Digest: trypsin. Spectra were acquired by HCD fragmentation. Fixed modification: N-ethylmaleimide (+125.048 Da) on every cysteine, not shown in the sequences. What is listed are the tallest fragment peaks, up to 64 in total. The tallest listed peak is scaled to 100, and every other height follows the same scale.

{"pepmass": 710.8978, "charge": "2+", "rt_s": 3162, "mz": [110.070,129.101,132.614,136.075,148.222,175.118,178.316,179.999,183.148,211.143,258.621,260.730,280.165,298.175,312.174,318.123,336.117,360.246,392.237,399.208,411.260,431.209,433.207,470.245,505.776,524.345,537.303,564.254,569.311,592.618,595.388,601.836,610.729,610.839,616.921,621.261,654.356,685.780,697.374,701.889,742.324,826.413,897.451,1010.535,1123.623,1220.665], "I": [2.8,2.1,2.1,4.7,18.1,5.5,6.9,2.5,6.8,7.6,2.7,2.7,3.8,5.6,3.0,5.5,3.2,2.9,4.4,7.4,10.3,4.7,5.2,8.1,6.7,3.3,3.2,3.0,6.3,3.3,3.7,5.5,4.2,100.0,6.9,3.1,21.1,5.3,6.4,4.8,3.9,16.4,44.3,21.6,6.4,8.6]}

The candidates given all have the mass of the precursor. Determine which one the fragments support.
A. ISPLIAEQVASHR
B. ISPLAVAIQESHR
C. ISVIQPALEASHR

Answer: A
Series b and y, matched ions: 18 for A, 12 for B and 7 for C.

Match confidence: very strong
Peaks accounted for:
110.07	imm H
175.12	y1
183.15	internal PL-CO
211.14	internal PL
280.17	b3-H2O
298.18	b3
312.17	y2
399.21	y3
411.26	b4
470.25	y4
505.78	y9^2
524.35	b5
569.31	y5
595.39	b6
601.84	y11-H2O^2
610.84	y11^2
654.36	y12^2
697.37	y6
701.89	precursor-H2O^2
826.41	y7
897.45	y8
1010.54	y9
1123.62	y10
1220.67	y11